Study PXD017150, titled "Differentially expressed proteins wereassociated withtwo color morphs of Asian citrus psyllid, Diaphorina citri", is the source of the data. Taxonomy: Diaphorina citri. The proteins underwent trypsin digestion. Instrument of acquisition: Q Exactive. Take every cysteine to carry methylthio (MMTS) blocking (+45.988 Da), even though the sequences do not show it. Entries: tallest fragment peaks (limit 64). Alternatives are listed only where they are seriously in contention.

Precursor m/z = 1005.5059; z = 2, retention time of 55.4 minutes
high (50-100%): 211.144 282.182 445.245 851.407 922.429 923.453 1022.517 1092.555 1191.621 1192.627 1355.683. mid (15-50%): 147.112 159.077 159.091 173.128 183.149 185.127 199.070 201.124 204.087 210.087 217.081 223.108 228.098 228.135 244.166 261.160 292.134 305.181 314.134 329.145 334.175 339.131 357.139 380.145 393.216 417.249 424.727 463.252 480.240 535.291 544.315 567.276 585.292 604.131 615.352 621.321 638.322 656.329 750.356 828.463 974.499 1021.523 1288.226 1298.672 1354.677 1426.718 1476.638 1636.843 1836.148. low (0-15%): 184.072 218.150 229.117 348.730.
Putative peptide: ASSEPLAYVAVATESASASAK
Certainty: firm, 99%
PTMs: none; Chemical formula: C86H140N22O33; Monoisotopic mass: 2008.9953 Da; Precursor mass error: +1.0 ppm; Share of listed intensity explained: 51%; Protein's organism: Diaphorina citri; Neutral mass: 2008.997 Da
Fragment matches: y1 (147.112), y2 (218.150), y3 (305.181), y5 (463.252), y7 (621.321), y8 (750.356), y9 (851.407), y11 (1021.523), y12 (1092.555), y13 (1191.621), y14 (1354.677), b2 (159.077), b6 (585.292), b7 (656.329), y2-NH3 (201.124), y5-H2O (445.245), b3-H2O (228.098), b4-H2O (357.139), b6-H2O (567.276), b7-H2O (638.322), PLA internal (282.182), SEP internal (314.134), AYV internal (334.175), PLAYV internal (544.315), PLAYVA internal (615.352), y11 13C (1022.517), y13 13C (1192.627)